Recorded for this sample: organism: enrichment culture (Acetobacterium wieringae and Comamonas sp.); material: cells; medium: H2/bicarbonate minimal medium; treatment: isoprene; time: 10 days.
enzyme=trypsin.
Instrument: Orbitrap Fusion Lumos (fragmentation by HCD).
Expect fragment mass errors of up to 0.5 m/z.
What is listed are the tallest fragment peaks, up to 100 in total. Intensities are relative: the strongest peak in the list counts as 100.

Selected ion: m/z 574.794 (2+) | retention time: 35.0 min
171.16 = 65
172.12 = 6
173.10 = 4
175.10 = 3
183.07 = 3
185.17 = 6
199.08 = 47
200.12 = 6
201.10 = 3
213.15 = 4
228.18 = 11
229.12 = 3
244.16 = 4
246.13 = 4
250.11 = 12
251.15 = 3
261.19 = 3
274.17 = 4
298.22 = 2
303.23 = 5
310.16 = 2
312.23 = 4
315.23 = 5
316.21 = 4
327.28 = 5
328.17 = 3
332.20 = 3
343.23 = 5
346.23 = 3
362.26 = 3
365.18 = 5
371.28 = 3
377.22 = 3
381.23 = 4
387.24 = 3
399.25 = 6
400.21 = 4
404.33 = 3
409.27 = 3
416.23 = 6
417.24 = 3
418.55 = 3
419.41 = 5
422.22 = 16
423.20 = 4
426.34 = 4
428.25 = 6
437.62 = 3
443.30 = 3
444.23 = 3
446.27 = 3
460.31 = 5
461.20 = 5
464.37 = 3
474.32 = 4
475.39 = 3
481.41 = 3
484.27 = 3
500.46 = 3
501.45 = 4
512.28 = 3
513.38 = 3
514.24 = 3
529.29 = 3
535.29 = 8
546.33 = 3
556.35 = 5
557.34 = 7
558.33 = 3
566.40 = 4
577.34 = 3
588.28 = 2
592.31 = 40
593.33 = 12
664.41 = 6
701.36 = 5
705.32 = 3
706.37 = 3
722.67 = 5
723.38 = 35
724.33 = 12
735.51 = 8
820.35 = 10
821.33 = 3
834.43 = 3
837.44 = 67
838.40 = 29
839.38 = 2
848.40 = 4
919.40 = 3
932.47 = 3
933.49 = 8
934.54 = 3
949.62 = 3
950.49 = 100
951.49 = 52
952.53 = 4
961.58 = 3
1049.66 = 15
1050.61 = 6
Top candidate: VVINMGLGDCK - very strong, 99%
Formula: C48H85N13O15S2
Calculated monoisotopic mass: 1147.5730 Da
Bond coverage: 9 of 10
Observed mass: 1147.573 Da
Interpreted peaks: 171.16 [a2], 199.08 [b2], 250.11 [y2], 312.23 [b3], 365.18 [y3], 409.27 [b4-17], 422.22 [y4], 423.20 [y4 13C], 426.34 [b4], 535.29 [y5], 557.34 [b5], 558.33 [b5 13C], 592.31 [y6], 593.33 [y6 13C], 705.32 [y7-18], 706.37 [y7-17], 723.38 [y7], 724.33 [y7 13C], 820.35 [y8-17], 821.33 [y8-17 13C], 837.44 [y8], 838.40 [y8 13C], 932.47 [y9-18], 933.49 [y9-17], 934.54 [y9-17 13C], 950.49 [y9], 951.49 [y9 13C], 1049.66 [y10], 1050.61 [y10 13C]